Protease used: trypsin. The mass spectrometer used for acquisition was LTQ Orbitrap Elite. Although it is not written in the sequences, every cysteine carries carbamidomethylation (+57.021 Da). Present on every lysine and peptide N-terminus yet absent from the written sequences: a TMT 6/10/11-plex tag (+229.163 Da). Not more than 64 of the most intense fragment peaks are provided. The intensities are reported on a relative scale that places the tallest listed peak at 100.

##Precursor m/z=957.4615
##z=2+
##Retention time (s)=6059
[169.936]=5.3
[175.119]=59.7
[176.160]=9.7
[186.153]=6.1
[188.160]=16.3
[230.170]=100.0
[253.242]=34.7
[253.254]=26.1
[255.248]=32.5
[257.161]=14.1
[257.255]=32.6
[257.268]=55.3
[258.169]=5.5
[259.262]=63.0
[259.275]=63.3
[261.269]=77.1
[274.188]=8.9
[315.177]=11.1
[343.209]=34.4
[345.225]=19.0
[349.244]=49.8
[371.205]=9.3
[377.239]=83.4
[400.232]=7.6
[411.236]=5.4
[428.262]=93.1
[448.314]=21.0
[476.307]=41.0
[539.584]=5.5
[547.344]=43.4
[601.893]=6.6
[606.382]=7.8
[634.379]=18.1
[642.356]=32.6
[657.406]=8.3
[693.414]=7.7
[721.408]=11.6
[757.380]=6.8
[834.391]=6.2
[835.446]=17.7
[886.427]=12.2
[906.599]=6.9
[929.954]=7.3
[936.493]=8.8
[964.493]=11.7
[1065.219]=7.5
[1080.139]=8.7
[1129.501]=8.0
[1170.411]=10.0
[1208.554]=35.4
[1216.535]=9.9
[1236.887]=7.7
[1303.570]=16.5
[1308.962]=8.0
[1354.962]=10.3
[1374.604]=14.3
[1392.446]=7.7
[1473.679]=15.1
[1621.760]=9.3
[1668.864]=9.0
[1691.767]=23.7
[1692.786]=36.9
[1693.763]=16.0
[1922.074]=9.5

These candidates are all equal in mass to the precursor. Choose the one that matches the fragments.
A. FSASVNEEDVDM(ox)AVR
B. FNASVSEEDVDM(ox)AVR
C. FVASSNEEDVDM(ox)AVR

Candidate C. The b and y ions that match come to 8 for A, 7 for B and 11 for C.

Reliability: firm
Fragment ions: 175.119 y1; 274.188 y2; 345.225 y3; 377.239 b1; 476.307 b2; 547.344 b3; 634.379 b4; 721.408 b5; 835.446 b6; 964.493 b7; 1208.554 b9; 257.161 y2-NH3; 428.262 y4-CH4SO; 642.356 y6-CH4SO; 757.380 y7-CH4SO; 886.427 y8-CH4SO; 1303.570 y12-CH4SO; 1473.679 y14-CH4SO; 349.244 a1; 448.314 a2; 606.382 a4; 693.414 a5; 936.493 a7; 230.170 cleaved tag